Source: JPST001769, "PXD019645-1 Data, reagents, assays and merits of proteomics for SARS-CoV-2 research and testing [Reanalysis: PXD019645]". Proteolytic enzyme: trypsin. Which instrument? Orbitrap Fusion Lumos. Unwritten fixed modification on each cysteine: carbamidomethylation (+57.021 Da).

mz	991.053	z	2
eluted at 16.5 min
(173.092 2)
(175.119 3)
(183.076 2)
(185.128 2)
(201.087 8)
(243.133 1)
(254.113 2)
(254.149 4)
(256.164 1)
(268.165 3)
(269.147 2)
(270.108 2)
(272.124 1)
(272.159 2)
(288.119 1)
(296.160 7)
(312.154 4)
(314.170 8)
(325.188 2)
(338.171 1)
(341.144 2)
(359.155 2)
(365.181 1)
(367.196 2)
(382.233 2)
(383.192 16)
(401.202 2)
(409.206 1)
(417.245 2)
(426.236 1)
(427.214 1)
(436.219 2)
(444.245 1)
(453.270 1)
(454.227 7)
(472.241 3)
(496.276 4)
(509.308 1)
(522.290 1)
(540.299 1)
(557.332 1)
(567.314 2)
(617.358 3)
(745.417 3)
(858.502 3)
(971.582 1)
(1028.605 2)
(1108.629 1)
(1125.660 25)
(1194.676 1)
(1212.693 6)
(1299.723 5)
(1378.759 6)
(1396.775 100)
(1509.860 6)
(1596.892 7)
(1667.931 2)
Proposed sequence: EALASLPSSPGLLQSLLER
Reliability: almost certain
PTMs: none; Monoisotopic mass: 1980.0892 Da; Backbone bonds with an ion: 15 of 18; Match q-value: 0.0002; Measured neutral mass: 1980.091 Da
Peak assignments:
175.12,y1 +R
417.25,y3 +LE
617.36,y5 +SL
745.42,y6 +Q
858.50,y7 +L
971.58,y8 +L
1028.61,y9 +G
1125.66,y10 +P
1212.69,y11 +S
1299.72,y12 +S
1396.78,y13 +P
1509.86,y14 +L
1596.89,y15 +S
1667.93,y16 +A
201.09,b2 +EA
314.17,b3 +L
472.24,b5 +AS
1108.63,y10-NH3
1194.68,y11-H2O
1378.76,y13-H2O
183.08,b2-H2O
296.16,b3-H2O
367.20,b4-H2O
454.23,b5-H2O
567.31,b6-H2O
173.09,a2
444.25,a5
185.13,int. AL
243.13,int. LE
254.11,int. PSS-H2O
254.15,int. LAS-H2O
256.16,int. ALA
268.17,int. PGL
272.12,int. PSS
272.16,int. LAS
509.31,int. PGLLQ